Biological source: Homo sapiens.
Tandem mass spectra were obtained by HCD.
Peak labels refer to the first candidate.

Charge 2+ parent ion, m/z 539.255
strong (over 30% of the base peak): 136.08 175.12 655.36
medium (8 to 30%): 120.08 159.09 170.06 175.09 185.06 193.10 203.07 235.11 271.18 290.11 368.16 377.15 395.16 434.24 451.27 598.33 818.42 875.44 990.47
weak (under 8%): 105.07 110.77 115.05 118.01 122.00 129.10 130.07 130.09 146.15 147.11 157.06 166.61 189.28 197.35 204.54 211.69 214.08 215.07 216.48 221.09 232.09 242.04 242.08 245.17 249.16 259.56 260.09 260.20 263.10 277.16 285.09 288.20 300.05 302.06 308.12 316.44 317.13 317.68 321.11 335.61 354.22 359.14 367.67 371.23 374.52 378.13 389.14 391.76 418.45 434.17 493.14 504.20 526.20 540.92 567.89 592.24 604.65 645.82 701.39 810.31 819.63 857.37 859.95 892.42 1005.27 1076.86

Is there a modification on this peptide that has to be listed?
Yes, the peptide carries deamidation on N2.

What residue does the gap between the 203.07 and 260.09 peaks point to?
Difference 57.02, in line with glycine (G) (residue mass 57.02).

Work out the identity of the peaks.
175.12 = y1; 288.20 = y2; 451.27 = y3; 598.33 = y4; 655.36 = y5; 818.42 = y6; 875.44 = y7; 990.47 = y8; 203.07 = b2; 260.09 = b3; 271.18 = y2-NH3; 434.24 = y3-NH3; 185.06 = b2-H2O; 242.08 = b3-H2O; 232.09 = a3; 193.10 = internal GY-CO; 221.09 = internal GY; 249.16 = internal YL-CO; 277.16 = internal YL; 368.16 = internal YGF; 120.08 = immonium F; 136.08 = immonium Y

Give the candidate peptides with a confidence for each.
SN[Deamidated]GYGFYLR
Assignment confidence: 99%

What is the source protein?
Na(+)/H(+) exchange regulatory cofactor NHE-RF3 (PDZK1, Q5T2W1), residues 250 to 258; it is shared, with other genes numbering 1.

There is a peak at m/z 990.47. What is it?
m/z: 990.47 | Ion: y8 | Description: the last 8 residues (NGYGFYLR), charge 1+